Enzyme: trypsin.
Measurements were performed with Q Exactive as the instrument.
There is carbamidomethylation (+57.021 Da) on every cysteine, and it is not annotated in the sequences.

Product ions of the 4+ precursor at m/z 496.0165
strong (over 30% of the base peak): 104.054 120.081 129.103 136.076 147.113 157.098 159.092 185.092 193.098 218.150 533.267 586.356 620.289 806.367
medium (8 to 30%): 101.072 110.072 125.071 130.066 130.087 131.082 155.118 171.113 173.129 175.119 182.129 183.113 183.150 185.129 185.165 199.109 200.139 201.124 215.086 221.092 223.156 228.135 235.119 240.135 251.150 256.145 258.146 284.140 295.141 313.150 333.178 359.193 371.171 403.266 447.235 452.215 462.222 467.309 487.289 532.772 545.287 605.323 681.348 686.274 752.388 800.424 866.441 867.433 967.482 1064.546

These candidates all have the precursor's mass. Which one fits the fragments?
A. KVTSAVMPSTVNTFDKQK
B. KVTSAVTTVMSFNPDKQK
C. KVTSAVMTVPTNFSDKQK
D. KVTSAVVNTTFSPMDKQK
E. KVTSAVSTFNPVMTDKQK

Option C: KVTSAVMTVPTNFSDKQK.

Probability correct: 99%
Peak identities: 129.103 [y1-H2O] | 147.113 [y1] | 104.054 [immonium M] | 586.356 [b6] | 120.081 [immonium F] | 101.072 [immonium Q] | 487.289 [b5] | 532.772 [y9(2+)] | 130.087 [y1-NH3] | 866.441 [y7] | 967.482 [y8] | 1064.546 [y9] | 605.323 [y5] | 800.424 [b8-H2O] | 313.150 [int. PTN] | 403.266 [y3] | 359.193 [int. VTSA] | 258.146 [y2-NH3] | 752.388 [y6] | 295.141 [int. PTN-H2O]